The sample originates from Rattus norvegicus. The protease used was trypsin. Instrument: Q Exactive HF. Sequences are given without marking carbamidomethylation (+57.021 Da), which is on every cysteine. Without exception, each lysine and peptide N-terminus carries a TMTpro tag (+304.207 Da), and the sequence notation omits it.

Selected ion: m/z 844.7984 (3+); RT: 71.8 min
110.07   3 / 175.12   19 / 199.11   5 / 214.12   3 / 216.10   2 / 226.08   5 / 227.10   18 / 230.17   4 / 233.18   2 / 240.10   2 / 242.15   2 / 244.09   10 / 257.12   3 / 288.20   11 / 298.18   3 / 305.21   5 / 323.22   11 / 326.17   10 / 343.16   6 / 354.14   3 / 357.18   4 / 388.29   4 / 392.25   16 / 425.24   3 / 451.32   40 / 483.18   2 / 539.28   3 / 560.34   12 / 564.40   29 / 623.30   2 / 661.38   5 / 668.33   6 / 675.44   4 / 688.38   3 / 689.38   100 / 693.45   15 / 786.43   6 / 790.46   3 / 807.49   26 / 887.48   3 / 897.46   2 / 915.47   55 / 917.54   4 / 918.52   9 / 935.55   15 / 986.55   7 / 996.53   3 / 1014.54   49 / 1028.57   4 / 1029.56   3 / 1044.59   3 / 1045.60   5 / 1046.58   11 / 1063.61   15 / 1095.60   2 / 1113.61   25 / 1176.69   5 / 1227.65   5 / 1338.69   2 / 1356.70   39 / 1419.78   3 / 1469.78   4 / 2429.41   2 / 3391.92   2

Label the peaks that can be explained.
199.11 int EP-CO, 214.12 int VN, 216.10 int NE-CO, 226.08 int NE-H2O, 227.10 int EP, 242.15 int IQ, 244.09 int NE, 257.12 int QQ, 305.21 tag ion, 326.17 int PEV, 343.16 int VNE, 357.18 int NEI, 392.25 b1, 425.24 int PEVV, 451.32 y1, 539.28 int PEVVN, 560.34 b3, 564.40 y2, 623.30 int PAEPEV, 661.38 a4, 668.33 int PEVVNE, 675.44 y3-H2O, 689.38 b4, 693.45 y3, 786.43 b5, 790.46 y4-NH3, 807.49 y4, 887.48 a6, 897.46 b6-H2O, 915.47 b6, 917.54 y5-H2O, 918.52 y5-NH3, 935.55 y5, 986.55 a7, 996.53 b7-H2O, 1014.54 b7, 1045.60 y6-H2O, 1046.58 y6-NH3, 1063.61 y6, 1095.60 b8-H2O, 1113.61 b8, 1176.69 y7, 1227.65 b9, 1338.69 b10-H2O, 1356.70 b10, 1419.78 y9, 1469.78 b11

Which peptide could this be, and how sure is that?
SPAEPEVVNEIQQNELK
Certainty: 99%

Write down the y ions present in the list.
y1, y2, y3, y4, y5, y6, y7 and y9.

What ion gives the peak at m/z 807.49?
For m/z 807.49, the assignment is y4: the last 4 residues (NELK), charge 1+.

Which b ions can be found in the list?
b1, b3, b4, b5, b6, b7, b8, b9, b10 and b11.